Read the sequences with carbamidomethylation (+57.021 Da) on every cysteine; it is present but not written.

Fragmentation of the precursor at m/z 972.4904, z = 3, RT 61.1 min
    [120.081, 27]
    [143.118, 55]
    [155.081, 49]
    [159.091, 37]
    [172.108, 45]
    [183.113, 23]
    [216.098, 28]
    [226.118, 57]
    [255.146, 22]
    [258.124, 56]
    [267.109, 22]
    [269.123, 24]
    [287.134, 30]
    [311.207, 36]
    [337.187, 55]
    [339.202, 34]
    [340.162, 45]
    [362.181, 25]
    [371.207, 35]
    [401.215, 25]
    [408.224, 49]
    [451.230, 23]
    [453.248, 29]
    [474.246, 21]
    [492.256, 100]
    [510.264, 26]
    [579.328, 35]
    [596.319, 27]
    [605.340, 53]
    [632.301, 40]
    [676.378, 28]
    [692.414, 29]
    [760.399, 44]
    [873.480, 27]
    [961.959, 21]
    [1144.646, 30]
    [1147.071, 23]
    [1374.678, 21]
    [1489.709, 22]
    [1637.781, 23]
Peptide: GLGGPGAIAWISQAFDDDSALLKHELAY
Conf.: fairly high, 90%
Modified residues: none; Monoisotopic mass: 2914.4501 Da; Mass error: -0.3 ppm; Cleavages seen: 9 of 27; Protein match: Deoxyhypusine hydroxylase (DOHH, Q9BU89); Organism: Homo sapiens; Measured neutral mass: 2914.449 Da; Stretches of unproven order: G1-A7, A9-I11, S12-F15, S19-L21, H24-Y28
What each peak is:
120.081 imm(F)
143.118 a2
159.091 imm(W)
226.118 internal-PGA
269.123 internal-GGPG
287.134 internal-SQA
339.202 internal-PGAI
371.207 internal-IAW
451.230 internal-HELA
492.256 b7-H2O
510.264 b7
596.319 internal-PGAIAW
605.340 b8-H2O
632.301 y5
676.378 b9-H2O
760.399 y6
873.480 y7
961.959 y17 2+
1144.646 y10
1147.071 y20 2+
1374.678 y12
1489.709 y13

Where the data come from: Species of origin: Homo sapiens. Fragmentation: HCD.